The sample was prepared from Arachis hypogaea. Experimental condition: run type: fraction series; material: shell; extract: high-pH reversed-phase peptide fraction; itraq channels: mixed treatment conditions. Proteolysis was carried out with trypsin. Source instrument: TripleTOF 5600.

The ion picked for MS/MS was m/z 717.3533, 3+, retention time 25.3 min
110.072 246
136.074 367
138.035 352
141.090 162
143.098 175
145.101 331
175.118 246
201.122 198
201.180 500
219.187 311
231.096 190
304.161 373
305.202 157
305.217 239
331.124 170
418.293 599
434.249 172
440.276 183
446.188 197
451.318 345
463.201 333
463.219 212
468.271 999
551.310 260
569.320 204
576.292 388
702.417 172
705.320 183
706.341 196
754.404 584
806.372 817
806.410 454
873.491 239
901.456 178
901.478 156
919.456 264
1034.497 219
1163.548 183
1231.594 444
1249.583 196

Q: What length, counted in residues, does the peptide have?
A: Length: 16 residues.

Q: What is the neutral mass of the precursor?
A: The value is 2149.038 Da, the product of (m/z − 1.00728) and 3.

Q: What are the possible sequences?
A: [+304.2054]-YTQGFSGADITEIC[+57.0215]QR
Match confidence: firm

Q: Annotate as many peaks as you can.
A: b1 = 468.27, y6 = 806.37, b4 = 754.40, b9 = 1231.59, y4 = 576.29, imm. Y = 136.07, y3 = 463.20, y7 = 919.46, b2-H2O = 551.31, y1 = 175.12, y8 = 1034.50, b2 = 569.32, y3-NH3 = 446.19, y11 = 1249.58, internal TE = 231.10, a1 = 440.28, y7-H2O = 901.46, internal SGAD = 331.12, b5 = 901.48

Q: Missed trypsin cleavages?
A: No, none.